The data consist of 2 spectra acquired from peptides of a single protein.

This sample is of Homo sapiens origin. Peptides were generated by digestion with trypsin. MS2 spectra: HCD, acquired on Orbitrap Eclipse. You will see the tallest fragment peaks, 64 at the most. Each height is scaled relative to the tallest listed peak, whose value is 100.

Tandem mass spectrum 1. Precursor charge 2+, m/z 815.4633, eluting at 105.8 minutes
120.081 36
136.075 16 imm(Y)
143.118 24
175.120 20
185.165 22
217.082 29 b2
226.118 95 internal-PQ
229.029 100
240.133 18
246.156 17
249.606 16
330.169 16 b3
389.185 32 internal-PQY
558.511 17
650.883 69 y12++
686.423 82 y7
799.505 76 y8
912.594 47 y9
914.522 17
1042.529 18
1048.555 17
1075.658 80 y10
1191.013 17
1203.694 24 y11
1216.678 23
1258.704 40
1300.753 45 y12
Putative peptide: TDLPQYIIGQLGLAK
How sure: secure

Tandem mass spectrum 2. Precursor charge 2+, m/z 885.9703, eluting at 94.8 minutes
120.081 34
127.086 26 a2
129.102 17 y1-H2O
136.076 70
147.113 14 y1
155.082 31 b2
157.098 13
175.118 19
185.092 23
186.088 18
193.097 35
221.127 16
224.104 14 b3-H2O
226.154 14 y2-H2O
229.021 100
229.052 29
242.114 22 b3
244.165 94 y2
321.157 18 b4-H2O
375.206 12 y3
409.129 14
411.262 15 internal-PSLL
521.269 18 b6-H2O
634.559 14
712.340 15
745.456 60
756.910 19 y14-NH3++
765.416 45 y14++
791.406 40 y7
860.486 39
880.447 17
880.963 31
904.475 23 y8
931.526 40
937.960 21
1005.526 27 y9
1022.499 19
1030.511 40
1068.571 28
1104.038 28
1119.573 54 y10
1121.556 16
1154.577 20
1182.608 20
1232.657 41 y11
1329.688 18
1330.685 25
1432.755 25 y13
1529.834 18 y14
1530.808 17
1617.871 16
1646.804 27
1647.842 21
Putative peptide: GPSPSLLNTISLDTMPK
How sure: secure

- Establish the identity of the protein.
  Microtubule-associated serine/threonine-protein kinase 3 (MAST3, O60307).

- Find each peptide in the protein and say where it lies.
  TDLPQYIIGQLGLAK (312-326), GPSPSLLNTISLDTMPK (772-788).

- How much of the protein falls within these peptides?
  A total of 32 of 1309 residues (2%).